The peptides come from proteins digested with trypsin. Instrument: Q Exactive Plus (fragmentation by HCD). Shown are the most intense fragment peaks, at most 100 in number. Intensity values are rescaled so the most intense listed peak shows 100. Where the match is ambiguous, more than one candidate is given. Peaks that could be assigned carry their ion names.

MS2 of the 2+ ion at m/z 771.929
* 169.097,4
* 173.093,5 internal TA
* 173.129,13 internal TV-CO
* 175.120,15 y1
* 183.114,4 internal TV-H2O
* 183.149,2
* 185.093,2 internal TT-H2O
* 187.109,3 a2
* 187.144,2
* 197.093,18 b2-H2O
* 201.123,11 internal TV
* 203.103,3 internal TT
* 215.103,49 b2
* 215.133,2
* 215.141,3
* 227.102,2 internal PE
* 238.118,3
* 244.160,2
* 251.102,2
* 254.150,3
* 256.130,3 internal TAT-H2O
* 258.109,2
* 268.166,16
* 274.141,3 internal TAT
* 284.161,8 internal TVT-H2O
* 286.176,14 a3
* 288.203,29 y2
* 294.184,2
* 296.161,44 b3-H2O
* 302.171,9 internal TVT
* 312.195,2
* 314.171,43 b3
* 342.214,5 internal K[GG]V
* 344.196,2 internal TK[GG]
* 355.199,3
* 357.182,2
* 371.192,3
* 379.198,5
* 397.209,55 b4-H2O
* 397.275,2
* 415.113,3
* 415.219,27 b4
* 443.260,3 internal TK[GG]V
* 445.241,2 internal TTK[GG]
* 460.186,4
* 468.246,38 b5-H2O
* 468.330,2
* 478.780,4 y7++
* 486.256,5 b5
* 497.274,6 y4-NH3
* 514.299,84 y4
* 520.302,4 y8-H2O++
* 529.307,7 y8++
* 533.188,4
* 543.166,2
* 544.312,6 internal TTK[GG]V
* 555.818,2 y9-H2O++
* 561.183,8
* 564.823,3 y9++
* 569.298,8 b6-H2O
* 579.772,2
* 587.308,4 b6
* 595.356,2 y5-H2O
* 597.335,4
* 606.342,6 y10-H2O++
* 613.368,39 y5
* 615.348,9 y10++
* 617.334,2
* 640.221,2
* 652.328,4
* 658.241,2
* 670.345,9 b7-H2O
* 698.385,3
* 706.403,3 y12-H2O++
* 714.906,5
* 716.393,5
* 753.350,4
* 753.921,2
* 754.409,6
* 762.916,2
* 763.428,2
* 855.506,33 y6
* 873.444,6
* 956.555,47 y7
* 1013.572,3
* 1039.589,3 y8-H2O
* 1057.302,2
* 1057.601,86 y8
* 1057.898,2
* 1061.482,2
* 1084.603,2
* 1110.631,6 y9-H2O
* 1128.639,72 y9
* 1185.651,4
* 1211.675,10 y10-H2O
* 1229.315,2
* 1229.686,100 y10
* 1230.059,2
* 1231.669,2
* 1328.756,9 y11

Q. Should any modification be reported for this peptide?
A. Yes (acetylation on the N-terminus and a diglycine remnant of ubiquitin on K8).

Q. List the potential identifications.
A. [Acetyl]-ATVTATTK[GG]VPEIR
Reliability: 0.99

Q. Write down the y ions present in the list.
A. y1, y2, y4, y5, y6, y7, y8, y9, y10 and y11.

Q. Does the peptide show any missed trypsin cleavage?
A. Zero.

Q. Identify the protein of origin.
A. RuvB-like 2 (RUVBL2, Q9Y230), residues 2 to 14.

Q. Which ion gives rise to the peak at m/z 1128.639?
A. The ion observed at m/z 1128.639 is y9. It represents the last 9 residues (ATTKVPEIR), charge 1+.